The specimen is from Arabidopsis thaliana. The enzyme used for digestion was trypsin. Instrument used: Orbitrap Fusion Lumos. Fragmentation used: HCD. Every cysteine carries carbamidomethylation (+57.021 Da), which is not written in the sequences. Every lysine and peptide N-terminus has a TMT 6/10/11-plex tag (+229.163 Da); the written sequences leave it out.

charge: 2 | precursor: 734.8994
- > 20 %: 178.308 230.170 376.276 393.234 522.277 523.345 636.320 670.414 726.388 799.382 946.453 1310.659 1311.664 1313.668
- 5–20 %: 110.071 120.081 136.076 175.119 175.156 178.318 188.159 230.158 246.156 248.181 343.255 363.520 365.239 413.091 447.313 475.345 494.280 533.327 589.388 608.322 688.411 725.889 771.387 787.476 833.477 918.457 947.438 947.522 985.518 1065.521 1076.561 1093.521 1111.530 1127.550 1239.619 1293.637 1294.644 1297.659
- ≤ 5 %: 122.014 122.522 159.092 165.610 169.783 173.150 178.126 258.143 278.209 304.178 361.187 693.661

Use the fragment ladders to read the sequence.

Precursor neutral mass is 1467.784 Da (m/z 734.8994, charge state 2+).

Starting from water plus a proton (19.018), the y series reads from the C-terminus:
y1 376.276: +357.258 = K(+229.16)
y2 523.345: +147.069 = F
y3 670.414: +147.069 = F
y4 833.477: +163.063 = Y
y5 947.522: +114.045 = N
y6 1076.561: +129.039 = E
Last y -> MH+ (whole peptide): 392.23 = Y with the terminal +229.16

The b-ion series, read from the N-terminus, with a start of 1.007 (one proton):
b1 393.234: +392.227 = Y with the terminal +229.16
b2 522.277: +129.043 = E
b3 636.320: +114.043 = N
b4 799.382: +163.062 = Y
b5 946.453: +147.071 = F
b6 1093.521: +147.068 = F
The gap from the last b ion to the whole peptide (MH+, less water) is 357.26, which corresponds to K(+229.16)

The matched peptide is YENYFFK, calculated mass 1467.780 Da.

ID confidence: confident
Fragment ions: 120.081 is imm F | 136.076 is imm Y | 230.170 is tag ion | 365.239 is a1 | 376.276 is y1 | 393.234 is b1 | 494.280 is a2 | 522.277 is b2 | 523.345 is y2 | 608.322 is a3 | 636.320 is b3 | 670.414 is y3 | 725.889 is prec-H2O 2+ | 726.388 is prec-NH3 2+ | 771.387 is a4 | 799.382 is b4 | 833.477 is y4 | 918.457 is a5 | 946.453 is b5 | 947.522 is y5 | 1065.521 is a6 | 1076.561 is y6 | 1093.521 is b6